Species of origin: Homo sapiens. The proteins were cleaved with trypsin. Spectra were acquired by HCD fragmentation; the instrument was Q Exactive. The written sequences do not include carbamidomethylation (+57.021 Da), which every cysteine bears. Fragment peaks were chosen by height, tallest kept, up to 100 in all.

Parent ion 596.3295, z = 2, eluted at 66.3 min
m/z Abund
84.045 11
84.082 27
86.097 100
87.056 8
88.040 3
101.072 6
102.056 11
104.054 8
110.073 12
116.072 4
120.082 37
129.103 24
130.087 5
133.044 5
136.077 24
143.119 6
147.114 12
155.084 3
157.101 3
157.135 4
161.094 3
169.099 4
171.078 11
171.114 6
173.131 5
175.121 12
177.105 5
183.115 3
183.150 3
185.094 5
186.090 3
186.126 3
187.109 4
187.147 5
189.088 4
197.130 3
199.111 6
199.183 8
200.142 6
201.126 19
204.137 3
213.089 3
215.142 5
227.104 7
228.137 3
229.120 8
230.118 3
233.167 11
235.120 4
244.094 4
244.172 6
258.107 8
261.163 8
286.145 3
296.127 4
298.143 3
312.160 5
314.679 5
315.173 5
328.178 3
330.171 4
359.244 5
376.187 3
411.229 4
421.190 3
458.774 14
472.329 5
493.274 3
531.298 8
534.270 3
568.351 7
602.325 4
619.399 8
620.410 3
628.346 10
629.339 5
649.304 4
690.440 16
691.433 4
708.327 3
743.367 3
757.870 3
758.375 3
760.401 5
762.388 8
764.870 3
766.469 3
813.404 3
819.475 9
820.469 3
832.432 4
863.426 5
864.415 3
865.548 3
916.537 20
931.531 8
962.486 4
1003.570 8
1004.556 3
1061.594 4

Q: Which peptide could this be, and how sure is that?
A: STSPEAFLALR (secure)

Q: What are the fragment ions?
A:
y1	175.121
y3	359.244
y4	472.329
y5	619.399
y6	690.440
y7	819.475
y8	916.537
y8++	458.774
y9	1003.570
b2	189.088
b2-H2O	171.078
a2	161.094
internal TSP	286.145
internal PEA	298.143
internal PEAFLA	629.339
Imm-E-H2O	84.045
Imm-L/I	86.097
Imm-E	102.056
Imm-F	120.082